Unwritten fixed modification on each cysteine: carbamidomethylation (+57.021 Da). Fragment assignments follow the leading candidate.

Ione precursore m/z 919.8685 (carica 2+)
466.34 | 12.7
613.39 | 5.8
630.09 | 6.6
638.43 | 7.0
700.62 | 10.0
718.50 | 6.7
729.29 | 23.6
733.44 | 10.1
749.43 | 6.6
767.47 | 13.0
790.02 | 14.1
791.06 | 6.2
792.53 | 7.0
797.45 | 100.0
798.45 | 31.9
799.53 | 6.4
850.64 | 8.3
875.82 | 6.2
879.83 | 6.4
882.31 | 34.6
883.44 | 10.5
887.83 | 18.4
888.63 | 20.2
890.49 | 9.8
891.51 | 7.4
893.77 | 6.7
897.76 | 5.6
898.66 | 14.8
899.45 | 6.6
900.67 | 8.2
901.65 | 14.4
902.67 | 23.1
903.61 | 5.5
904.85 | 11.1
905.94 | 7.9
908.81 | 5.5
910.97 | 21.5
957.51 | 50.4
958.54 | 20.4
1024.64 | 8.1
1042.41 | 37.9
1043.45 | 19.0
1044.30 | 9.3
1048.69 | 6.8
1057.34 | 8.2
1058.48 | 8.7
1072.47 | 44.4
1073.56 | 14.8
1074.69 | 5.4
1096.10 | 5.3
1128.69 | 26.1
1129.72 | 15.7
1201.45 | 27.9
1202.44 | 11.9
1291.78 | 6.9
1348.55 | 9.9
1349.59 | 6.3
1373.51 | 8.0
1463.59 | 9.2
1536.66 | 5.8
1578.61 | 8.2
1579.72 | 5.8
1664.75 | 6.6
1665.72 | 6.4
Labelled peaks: 466.34 (y3), 613.39 (y4), 797.45 (y6), 957.51 (y7), 1072.47 (y8), 1201.45 (y9), 1348.55 (y10), 1463.59 (y11), 1578.61 (y12), 790.02 (y12^2), 638.43 (b5), 767.47 (b6), 882.31 (b7), 1042.41 (b8), 1373.51 (b11), 1536.66 (b12), 1664.75 (b13), 749.43 (b6-H2O), 910.97 (prec-H2O^2), 798.45 (y6 iso1), 883.44 (b7 iso1), 958.54 (y7 iso1), 1043.45 (b8 iso1), 1073.56 (y8 iso1), 1202.44 (y9 iso1), 1349.59 (y10 iso1), 1579.72 (y12 iso1), 1665.72 (b13 iso1)
Candidate: FLDDFEDCPSM[Oxidation]YQR
Est. probability: 99%
Elemental formula: C79H111N19O28S2 | Monoisotopic mass: 1837.7287 Da | Precursor error: -3.4 ppm | Explained intensity: 60% | Cleavages seen: 11 of 13 | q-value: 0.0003 | From protein: Gamma-glutamylaminecyclotransferase (Ggact, Q923B0) | Residues: 77-90 | Species: Mus musculus | Precursor neutral mass: 1837.722 Da | Residues whose order the peaks leave open: F1-L2, P9-S10

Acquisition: Origin (species): Mus musculus. The sample: run type: fraction series; material: brain; extract: whole proteome, in-gel tryptic digest; fraction: 12. Peptides were produced with trypsin as the protease. How were the spectra acquired? On LTQ Orbitrap, using CID. Fragment masses are of low resolution, good to about 0.5 m/z.